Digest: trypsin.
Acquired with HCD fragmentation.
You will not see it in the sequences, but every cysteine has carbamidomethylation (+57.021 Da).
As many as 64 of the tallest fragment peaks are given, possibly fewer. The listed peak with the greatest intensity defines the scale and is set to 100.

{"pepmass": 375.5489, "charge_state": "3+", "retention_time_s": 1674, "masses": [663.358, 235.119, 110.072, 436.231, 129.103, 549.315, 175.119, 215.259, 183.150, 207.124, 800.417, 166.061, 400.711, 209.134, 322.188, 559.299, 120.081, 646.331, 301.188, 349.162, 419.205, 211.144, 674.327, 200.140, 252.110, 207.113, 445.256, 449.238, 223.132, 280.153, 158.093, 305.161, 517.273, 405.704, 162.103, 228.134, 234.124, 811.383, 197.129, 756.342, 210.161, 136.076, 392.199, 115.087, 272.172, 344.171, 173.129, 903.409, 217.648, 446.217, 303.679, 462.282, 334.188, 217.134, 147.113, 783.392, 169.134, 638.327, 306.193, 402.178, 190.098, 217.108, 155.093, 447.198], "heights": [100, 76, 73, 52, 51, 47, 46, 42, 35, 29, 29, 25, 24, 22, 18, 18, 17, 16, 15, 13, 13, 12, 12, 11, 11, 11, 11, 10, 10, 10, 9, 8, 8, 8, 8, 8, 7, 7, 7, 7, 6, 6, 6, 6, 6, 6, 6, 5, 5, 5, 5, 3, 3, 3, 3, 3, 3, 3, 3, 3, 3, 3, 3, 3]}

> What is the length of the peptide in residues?
It has 9 residues.

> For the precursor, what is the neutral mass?
It is 1123.625 Da, since (m/z − 1.00728) × 3 gives that value.

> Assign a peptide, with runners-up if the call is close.
* KVPHNINFR (confidence 0.99)

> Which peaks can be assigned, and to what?
110.072 [immonium H], 120.081 [immonium F], 158.093 [y1-NH3], 169.134 [internal VP-CO], 175.119 [y1], 197.129 [internal VP], 200.140 [internal NI-CO], 207.124 [internal PH-CO], 210.161 [b2-H2O], 211.144 [b2-NH3], 223.132 [b4-NH3^2], 228.134 [internal NI], 235.119 [internal PH], 252.110 [internal HN], 280.153 [b5-NH3^2], 305.161 [y2-NH3], 322.188 [y2], 334.188 [internal VPH], 349.162 [internal PHN], 392.199 [y6-NH3^2], 400.711 [y6^2], 419.205 [y3-NH3], 436.231 [y3], 445.256 [b4-NH3], 449.238 [y7^2], 462.282 [b4], 549.315 [y4], 559.299 [b5-NH3], 646.331 [y5-NH3], 663.358 [y5], 783.392 [y6-NH3], 800.417 [y6]

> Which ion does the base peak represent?
At m/z 663.358 the ion is y5, which denotes the last 5 residues (NINFR), charge 1+.

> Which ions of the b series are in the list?
b4.

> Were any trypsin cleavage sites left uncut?
The number of missed sites is 1: after K1.